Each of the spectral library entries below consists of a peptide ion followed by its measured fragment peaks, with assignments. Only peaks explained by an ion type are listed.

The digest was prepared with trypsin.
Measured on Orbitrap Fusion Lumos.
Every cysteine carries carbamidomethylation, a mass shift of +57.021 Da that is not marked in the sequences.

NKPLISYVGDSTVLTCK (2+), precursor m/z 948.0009
Mz 129.102 Int 948 <y1-H2O>
Mz 147.112 Int 112 <y1>
Mz 183.149 Int 596 <int(PL-CO)>
Mz 211.143 Int 999 <int(PL)>
Mz 225.134 Int 134 <b2-H2O>
Mz 226.118 Int 509 <b2-NH3>
Mz 243.145 Int 332 <b2>
Mz 262.085 Int 156 <int(TC)>
Mz 307.143 Int 547 <y2>
Mz 324.227 Int 403 <int(PLI)>
Mz 408.192 Int 637 <y3>
Mz 411.259 Int 200 <int(PLIS)>
Mz 436.255 Int 119 <b4-NH3>
Mz 452.324 Int 84 <int(KPLI)>
Mz 453.282 Int 117 <b4>
Mz 521.275 Int 662 <y4>
Mz 566.366 Int 101 <b5>
Mz 574.324 Int 151 <int(PLISY)>
Mz 620.344 Int 207 <y5>
Mz 673.392 Int 95 <int(PLISYV)>
Mz 808.421 Int 394 <y7>
Mz 923.450 Int 180 <y8>
Mz 980.467 Int 792 <y9>
Mz 1079.536 Int 531 <y10>
Mz 1329.632 Int 423 <y12>
Mz 1442.716 Int 327 <y13>
Mz 1652.842 Int 148 <y15>
Estimated confidence: 0.99

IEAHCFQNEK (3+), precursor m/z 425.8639
Mz 101.071 Int 106 <imm(Q)>
Mz 102.055 Int 161 <imm(E)>
Mz 110.071 Int 659 <imm(H)>
Mz 120.080 Int 124 <imm(F)>
Mz 129.102 Int 262 <y1-H2O>
Mz 130.086 Int 191 <y1-NH3>
Mz 147.112 Int 324 <y1>
Mz 181.108 Int 81 <int(AH-CO)>
Mz 209.103 Int 318 <int(AH)>
Mz 215.139 Int 235 <a2>
Mz 258.146 Int 202 <y2-H2O>
Mz 276.155 Int 139 <y2>
Mz 298.098 Int 137 <int(HC)>
Mz 320.136 Int 198 <int(EAH-H2O)>
Mz 338.145 Int 229 <int(EAH)>
Mz 369.132 Int 98 <int(AHC)>
Mz 390.197 Int 160 <y3>
Mz 501.229 Int 88 <y4-NH3>
Mz 665.321 Int 330 <y5>
Mz 808.331 Int 72 <y6-NH3>
Mz 825.353 Int 867 <y6>
Mz 962.414 Int 999 <y7>
Mz 1033.452 Int 182 <y8>
Mz 1144.475 Int 413 <y9-H2O>
Mz 1162.490 Int 137 <y9>
Estimated confidence: 0.99

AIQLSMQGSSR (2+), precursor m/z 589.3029
Mz 101.071 Int 200 <imm(Q)>
Mz 104.053 Int 14 <imm(M)>
Mz 157.133 Int 426 <a2>
Mz 175.119 Int 37 <y1>
Mz 185.128 Int 175 <b2>
Mz 214.154 Int 102 <int(IQ-CO)>
Mz 242.149 Int 108 <int(IQ)>
Mz 262.151 Int 24 <y2>
Mz 311.170 Int 18 <int(QLS-H2O)>
Mz 313.187 Int 378 <b3>
Mz 329.182 Int 22 <int(QLS)>
Mz 347.138 Int 16 <int(SMQ)>
Mz 349.184 Int 60 <y3>
Mz 406.203 Int 241 <y4>
Mz 426.269 Int 35 <b4>
Mz 516.251 Int 17 <y5-H2O>
Mz 517.235 Int 71 <y5-NH3>
Mz 534.262 Int 206 <y5>
Mz 648.279 Int 19 <y6-NH3>
Mz 665.301 Int 291 <y6>
Mz 734.323 Int 27 <y7-H2O>
Mz 735.312 Int 22 <y7-NH3>
Mz 752.333 Int 999 <y7>
Mz 847.402 Int 20 <y8-H2O>
Mz 848.396 Int 32 <y8-NH3>
Mz 865.417 Int 782 <y8>
Mz 975.466 Int 477 <y9-H2O>
Mz 976.448 Int 163 <y9-NH3>
Mz 993.474 Int 519 <y9>
Estimated confidence: 0.99